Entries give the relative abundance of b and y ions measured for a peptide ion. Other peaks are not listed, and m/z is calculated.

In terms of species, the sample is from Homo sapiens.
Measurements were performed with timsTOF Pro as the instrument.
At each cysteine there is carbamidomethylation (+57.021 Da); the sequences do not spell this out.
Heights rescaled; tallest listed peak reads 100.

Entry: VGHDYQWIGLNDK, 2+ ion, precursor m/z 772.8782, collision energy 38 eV
294.156(78) (b3)
376.183(69) (y3)
409.183(53) (b4)
489.267(81) (y4)
546.288(100) (y5)
572.246(78) (b5)
659.372(31) (y6)
700.305(19) (b6)
845.452(59) (y7)
886.384(44) (b7)
973.510(26) (y8)
999.468(55) (b8)
1056.490(42) (b9)
1136.573(61) (y9)
1251.600(93) (y10)
1388.659(44) (y11)

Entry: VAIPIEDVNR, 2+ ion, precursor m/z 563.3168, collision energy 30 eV
388.230(52) (y3)
503.257(5) (y4)
632.300(56) (y5)
745.384(38) (y6)
842.437(100) (y7)
1026.558(28) (y9)

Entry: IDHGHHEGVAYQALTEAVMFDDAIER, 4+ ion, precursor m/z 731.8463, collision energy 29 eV
433.206(50) (y7^2+)
488.283(81) (y4)
498.726(94) (y8^2+)
603.310(55) (y5)
608.778(40) (b11^2+)
672.808(74) (b12^2+)
697.316(39) (b6)
708.326(86) (b13^2+)
718.337(31) (y6)
764.868(52) (b14^2+)
815.392(52) (b15^2+)
865.405(65) (y7)
879.913(80) (b16^2+)
915.432(98) (b17^2+)
964.966(33) (b18^2+)
982.449(30) (b9)
996.445(100) (y8)
1030.486(58) (b19^2+)
1095.514(30) (y9)
1254.566(29) (b23^2+)
1295.594(28) (y11)
1396.641(32) (y12)

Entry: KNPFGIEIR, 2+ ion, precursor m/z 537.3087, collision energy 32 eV
243.145(8) (b2)
288.203(17) (y2)
417.246(13) (y3)
530.330(15) (y4)
587.351(46) (y5)
734.420(37) (y6)
786.414(8) (b7)
831.472(100) (y7)
945.515(24) (y8)